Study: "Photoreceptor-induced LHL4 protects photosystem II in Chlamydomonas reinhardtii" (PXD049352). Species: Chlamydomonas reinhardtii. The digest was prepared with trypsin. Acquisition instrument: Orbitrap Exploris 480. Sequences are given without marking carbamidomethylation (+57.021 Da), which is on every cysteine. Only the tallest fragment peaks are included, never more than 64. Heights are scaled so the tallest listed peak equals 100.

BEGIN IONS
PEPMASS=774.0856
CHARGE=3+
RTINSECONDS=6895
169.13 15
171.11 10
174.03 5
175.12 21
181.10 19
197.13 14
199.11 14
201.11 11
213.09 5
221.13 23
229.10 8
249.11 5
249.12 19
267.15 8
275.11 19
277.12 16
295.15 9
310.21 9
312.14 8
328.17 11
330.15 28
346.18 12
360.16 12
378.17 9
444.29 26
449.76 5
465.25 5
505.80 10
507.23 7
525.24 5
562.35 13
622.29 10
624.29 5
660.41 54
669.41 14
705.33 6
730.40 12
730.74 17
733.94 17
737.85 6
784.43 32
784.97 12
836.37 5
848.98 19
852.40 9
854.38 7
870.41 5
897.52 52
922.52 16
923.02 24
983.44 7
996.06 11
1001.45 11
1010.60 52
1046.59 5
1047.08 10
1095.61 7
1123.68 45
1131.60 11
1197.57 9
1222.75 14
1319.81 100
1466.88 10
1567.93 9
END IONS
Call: MPTFFETFPVLLLDKD(-18.01)GIVR 85% or other 15%
Formula: C111H170N24O28S; Calculated monoisotopic mass: 2319.2337 Da; Error: +0.5 ppm; Matched intensity: 87%; Cleavages seen: 15 of 19; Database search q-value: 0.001; Order not shown by the fragments: M1-P2, K15-D16, G17-V19
Peak identities: 169.13 internal PV-28; 171.11 internal GI; 175.12 y1; 181.10 internal PT-18; 197.13 internal PV; 199.11 internal PT; 201.11 a2; 221.13 internal TF-28; 229.10 b2; 249.12 internal TF; 267.15 internal FF-28; 277.12 internal FE; 295.15 internal FF; 310.21 internal PVL; 312.14 b3-18; 328.17 internal PTF-18; 330.15 b3; 346.18 internal PTF; 360.16 internal FET-18; 378.17 internal FET; 444.29 y4; 505.80 y9^2; 525.24 internal TFFE; 562.35 y10^2; 622.29 internal PTFFE; 624.29 b5; 660.41 y12^2; 669.41 y6; 733.94 y13^2; 784.43 y7; 836.37 b7-18; 848.98 y15^2; 854.38 b7; 897.52 y8; 922.52 y16^2; 923.02 y16^2+i; 983.44 b8-18; 996.06 y17^2; 1001.45 b8; 1010.60 y9; 1046.59 y18^2; 1047.08 y18^2+i; 1123.68 y10; 1197.57 b10; 1222.75 y11; 1319.81 y12; 1466.88 y13; 1567.93 y14